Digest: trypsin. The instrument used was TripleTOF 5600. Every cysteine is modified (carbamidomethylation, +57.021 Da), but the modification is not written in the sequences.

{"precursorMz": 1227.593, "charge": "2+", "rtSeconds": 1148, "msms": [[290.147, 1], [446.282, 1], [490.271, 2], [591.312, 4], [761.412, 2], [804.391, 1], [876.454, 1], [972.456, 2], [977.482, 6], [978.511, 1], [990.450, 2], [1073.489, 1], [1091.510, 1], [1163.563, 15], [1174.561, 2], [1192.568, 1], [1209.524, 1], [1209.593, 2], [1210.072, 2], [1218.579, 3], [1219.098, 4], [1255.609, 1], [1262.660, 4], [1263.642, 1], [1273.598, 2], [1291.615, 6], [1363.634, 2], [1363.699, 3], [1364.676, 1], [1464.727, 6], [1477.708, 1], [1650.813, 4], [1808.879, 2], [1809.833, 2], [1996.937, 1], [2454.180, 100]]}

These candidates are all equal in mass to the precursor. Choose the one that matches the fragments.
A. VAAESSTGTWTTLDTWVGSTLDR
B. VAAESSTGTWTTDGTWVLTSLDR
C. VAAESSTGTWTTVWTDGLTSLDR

Option C.

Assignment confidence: 99%
Marked peaks: y2 at 290.147 | y4 at 490.271 | y5 at 591.312 | y7 at 761.412 | y8 at 876.454 | y9 at 977.482 | y10 at 1163.563 | y11 at 1262.660 | y12 at 1363.699 | y13 at 1464.727 | y14 at 1650.813 | y16 at 1808.879 | y18 at 1996.937 | b10 at 990.450 | b11 at 1091.510 | b12 at 1192.568 | b13 at 1291.615 | b14 at 1477.708 | b10-H2O at 972.456 | b11-H2O at 1073.489 | b13-H2O at 1273.598 | parent-H2O++ at 1218.579 | parent-NH3++ at 1219.098 | parent at 2454.180